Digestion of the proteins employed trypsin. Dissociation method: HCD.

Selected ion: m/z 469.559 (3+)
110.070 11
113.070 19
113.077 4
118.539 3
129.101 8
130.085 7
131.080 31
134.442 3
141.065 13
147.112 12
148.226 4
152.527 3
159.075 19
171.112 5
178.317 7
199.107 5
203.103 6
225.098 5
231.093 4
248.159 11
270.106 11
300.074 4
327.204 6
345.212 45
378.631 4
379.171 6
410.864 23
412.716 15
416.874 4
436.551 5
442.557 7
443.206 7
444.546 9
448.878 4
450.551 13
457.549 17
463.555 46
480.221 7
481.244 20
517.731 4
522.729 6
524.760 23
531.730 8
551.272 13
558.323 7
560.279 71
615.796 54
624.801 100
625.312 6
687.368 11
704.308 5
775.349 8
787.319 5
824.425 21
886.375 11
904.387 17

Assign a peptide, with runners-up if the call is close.
GTEASHHENVPTK 99%

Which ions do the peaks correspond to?
147.112 -> y1, 248.159 -> y2, 345.212 -> y3, 558.323 -> y5, 687.368 -> y6, 824.425 -> y7, 412.716 -> y7²⁺, 481.244 -> y8²⁺, 524.760 -> y9²⁺, 560.279 -> y10²⁺, 624.801 -> y11²⁺, 450.551 -> y12³⁺, 159.075 -> b2, 531.730 -> b10²⁺, 129.101 -> y1-H2O, 130.085 -> y1-NH3, 327.204 -> y3-H2O, 551.272 -> y10-H2O²⁺, 615.796 -> y11-H2O²⁺, 141.065 -> b2-H2O, 270.106 -> b3-H2O, 522.729 -> b10-H2O²⁺, 131.080 -> a2, 463.555 -> parent-H2O³⁺, 171.112 -> int(PT-CO), 199.107 -> int(PT), 225.098 -> int(SH), 480.221 -> int(HENV), 110.070 -> immonium H